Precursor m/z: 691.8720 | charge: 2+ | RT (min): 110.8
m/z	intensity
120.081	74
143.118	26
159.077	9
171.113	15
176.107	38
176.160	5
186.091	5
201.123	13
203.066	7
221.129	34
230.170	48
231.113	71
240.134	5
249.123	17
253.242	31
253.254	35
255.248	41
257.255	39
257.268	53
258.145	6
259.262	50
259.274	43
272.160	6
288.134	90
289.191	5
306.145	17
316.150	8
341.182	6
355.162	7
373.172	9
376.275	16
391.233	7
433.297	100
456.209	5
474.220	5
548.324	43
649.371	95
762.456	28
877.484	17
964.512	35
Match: FTGLSDITDGK[TMT6plex]
Confidence: 0.99
PTMs: a TMT 6/10/11-plex tag on K11 | Calculated monoisotopic mass: 1381.7292 Da | Precursor mass error: +0.2 ppm | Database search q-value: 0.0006 | Neutral mass: 1381.729 Da | Order not shown by the fragments: F1-T2
What each peak is: 120.081 imm(F) | 143.118 int(GL-CO) | 159.077 int(TG) | 171.113 int(GL) | 201.123 int(LS) | 203.066 int(SD) | 221.129 a2 | 230.170 cleaved tag | 231.113 b2-H2O | 240.134 int(GLS-H2O) | 249.123 b2 | 258.145 int(GLS) | 272.160 int(TGL) | 288.134 b3-H2O | 306.145 b3 | 316.150 int(LSD) | 373.172 int(GLSD) | 376.275 y1 | 433.297 y2 | 548.324 y3 | 649.371 y4 | 762.456 y5 | 877.484 y6 | 964.512 y7

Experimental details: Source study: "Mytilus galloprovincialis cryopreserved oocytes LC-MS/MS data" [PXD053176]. The sample originates from Mytilus galloprovincialis. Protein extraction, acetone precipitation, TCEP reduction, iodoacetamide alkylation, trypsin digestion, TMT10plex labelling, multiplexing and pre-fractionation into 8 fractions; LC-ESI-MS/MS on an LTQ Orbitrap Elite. Recorded for this sample: material: oocytes; multiplexed conditions: seawater control, DMSO 1.5 M, ethylene glycol 1.5 M, each cryoprotectant with flash freezing or monitored slow freezing; fraction: 3. The protease used was trypsin. The mass spectrometer was LTQ Orbitrap Elite.